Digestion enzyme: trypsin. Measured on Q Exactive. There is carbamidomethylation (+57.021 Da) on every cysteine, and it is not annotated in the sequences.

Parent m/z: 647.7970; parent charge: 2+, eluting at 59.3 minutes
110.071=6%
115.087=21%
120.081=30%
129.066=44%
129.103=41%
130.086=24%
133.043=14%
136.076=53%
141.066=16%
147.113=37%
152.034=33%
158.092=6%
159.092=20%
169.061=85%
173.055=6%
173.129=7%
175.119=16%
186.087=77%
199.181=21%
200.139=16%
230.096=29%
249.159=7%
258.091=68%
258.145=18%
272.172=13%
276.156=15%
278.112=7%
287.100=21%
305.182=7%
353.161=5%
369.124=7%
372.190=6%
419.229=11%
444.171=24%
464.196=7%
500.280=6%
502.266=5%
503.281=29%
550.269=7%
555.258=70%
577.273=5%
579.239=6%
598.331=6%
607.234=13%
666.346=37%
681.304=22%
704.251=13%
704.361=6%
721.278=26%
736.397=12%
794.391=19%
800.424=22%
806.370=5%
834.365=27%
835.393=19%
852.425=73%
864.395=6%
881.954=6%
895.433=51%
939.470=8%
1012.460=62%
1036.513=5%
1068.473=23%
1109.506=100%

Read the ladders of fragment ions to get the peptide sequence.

Precursor: m/z 647.7970; charge: 2+; neutral mass: 1293.579 Da.

The y ladder begins at 19.018 (water plus a proton) and is read from the C-terminus:
y1 147.113: +128.095 = K
y2 276.156: +129.043 = E
y4 503.281: +227.125 = perhaps A + R, or L/I + N, or Q + V (order unknown)
y5 666.346: +163.065 = Y
y6 852.425: +186.079 = W
y7 1012.460: +160.035 = C(+57.02)
y8 1109.506: +97.046 = P
Step from the last y ion to MH+: 185.08 = perhaps A + N, or G + Q (order unknown)

Together the steps give [185.08]PCWY[227.125]EK, with each open stretch written as its mass.

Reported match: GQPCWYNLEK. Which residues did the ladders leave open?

The gap of 185.08 is GQ, calculated 185.080.
The gap of 227.125 is NL, calculated 227.127.
The peptide's calculated mass is 1293.581 Da.

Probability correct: 0.99
Fragment assignments: y(1)-H2O (129.103); y(1)-NH3 (130.086); imm. C(cam) (133.043); imm. Y (136.076); y(1) (147.113); a(2) (158.092); imm. W (159.092); b(2)-NH3 (169.061); b(2) (186.087); internal PC-CO (230.096); internal PC (258.091); y(2)-H2O (258.145); y(2) (276.156); internal YN (278.112); internal PCW (444.171); internal WYN (464.196); y(4) (503.281); y(8)^2 (555.258); internal WYNL (577.273); internal PCWY (607.234); y(5) (666.346); internal PCWYN (721.278); internal PCWYNL (834.365); y(6)-NH3 (835.393); y(6) (852.425); y(7) (1012.460); y(8) (1109.506)